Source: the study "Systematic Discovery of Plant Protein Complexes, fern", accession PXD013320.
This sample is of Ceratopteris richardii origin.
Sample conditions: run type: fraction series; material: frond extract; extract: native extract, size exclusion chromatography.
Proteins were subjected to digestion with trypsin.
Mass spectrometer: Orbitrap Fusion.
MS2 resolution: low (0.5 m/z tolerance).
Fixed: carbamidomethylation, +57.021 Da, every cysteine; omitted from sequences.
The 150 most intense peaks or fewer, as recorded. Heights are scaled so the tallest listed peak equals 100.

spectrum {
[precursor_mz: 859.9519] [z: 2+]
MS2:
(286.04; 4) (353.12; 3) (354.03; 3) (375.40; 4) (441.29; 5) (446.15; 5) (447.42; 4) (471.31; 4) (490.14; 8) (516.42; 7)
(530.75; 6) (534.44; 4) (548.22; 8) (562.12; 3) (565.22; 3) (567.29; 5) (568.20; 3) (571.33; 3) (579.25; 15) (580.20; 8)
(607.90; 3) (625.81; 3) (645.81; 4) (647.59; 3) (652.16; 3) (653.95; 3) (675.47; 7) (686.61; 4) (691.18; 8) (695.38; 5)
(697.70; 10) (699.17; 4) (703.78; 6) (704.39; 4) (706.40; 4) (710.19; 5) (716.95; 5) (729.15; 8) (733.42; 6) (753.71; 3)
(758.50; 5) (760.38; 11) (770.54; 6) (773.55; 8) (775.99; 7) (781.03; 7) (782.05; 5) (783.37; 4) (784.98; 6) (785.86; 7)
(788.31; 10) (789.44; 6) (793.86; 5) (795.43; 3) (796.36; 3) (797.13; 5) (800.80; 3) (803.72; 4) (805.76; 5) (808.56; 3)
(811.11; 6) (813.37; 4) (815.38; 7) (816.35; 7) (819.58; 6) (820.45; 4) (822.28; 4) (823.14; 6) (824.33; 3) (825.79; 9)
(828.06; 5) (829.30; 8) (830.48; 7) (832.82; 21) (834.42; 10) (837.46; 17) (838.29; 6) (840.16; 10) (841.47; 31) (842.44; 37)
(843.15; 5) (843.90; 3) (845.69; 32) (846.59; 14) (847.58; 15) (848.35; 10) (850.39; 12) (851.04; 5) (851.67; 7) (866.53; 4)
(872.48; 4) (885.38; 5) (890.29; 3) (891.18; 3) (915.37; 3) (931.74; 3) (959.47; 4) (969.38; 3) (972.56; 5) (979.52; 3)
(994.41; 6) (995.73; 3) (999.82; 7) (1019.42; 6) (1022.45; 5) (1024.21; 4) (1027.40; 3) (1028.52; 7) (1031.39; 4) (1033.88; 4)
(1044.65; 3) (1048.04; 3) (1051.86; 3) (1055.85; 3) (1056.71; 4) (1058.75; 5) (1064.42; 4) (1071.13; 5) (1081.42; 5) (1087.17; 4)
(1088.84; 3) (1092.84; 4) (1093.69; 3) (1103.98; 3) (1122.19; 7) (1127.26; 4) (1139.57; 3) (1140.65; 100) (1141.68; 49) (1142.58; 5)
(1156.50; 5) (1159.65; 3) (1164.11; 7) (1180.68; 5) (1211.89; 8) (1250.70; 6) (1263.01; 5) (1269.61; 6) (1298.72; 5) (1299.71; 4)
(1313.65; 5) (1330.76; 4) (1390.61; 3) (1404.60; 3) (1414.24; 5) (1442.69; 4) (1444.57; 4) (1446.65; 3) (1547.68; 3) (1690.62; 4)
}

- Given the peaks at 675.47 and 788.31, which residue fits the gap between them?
  Between the peaks lies a gap of 112.84, matching leucine or isoleucine (L/I), for which the residue mass is 113.08.

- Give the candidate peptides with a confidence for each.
  YAADSAPALAINATIEK (prob. 99%)

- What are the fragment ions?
  1140.65: y11
1141.68: y11 13C
842.44: b9-H2O or y8-NH3
841.47: y8-H2O
579.25: b6
788.31: y7
675.47: y6
789.44: y7 13C
972.56: y9
1298.72: y13
1313.65: b14-NH3
1299.71: y13 13C
1330.76: b14
1044.65: b11

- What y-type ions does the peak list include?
  y6, y7, y9, y11 and y13.

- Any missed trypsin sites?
  It has none.